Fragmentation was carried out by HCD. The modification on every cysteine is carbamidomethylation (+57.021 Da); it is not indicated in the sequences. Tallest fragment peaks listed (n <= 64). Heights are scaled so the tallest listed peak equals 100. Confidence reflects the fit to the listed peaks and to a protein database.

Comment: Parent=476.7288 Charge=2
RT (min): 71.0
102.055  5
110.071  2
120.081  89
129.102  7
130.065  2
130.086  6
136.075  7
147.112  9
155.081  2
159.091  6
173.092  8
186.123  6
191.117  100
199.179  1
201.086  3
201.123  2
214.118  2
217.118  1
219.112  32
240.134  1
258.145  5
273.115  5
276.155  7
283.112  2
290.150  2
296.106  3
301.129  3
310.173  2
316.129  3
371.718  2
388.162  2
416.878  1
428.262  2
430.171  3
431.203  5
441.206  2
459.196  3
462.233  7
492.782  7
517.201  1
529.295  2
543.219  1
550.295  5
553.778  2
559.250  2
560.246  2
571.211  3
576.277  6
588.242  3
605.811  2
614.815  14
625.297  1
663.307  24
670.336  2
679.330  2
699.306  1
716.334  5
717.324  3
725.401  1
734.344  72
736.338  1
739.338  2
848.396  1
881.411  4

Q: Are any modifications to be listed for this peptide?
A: No, none.

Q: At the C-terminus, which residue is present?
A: Residue: lysine (K).

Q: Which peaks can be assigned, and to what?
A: a2+ (191.117), imm(F) (120.081), y6+ (734.344), b2+ (219.112), y5+ (663.307), y1+ (147.112), y1-H2O+ (129.102), y3+ (462.233), y2+ (276.155), y1-NH3+ (130.086), imm(W) (159.091), y4+ (576.277), imm(E) (102.055), y6-H2O+ (716.334), y2-H2O+ (258.145), y7+ (881.411), internal-WE (316.129), internal-ASNW (459.196), internal-NWE (430.171), internal-NW (301.129), y6-NH3+ (717.324), internal-SNW (388.162), b3+ (290.150), y7++ (441.206), y4-NH3+ (559.250), internal-SNWE (517.201)

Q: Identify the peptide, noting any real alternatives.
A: AFASNWEK
Certainty: 99%

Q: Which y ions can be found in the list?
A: y1, y2, y3, y4, y5, y6 and y7.

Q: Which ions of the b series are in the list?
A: b2 and b3.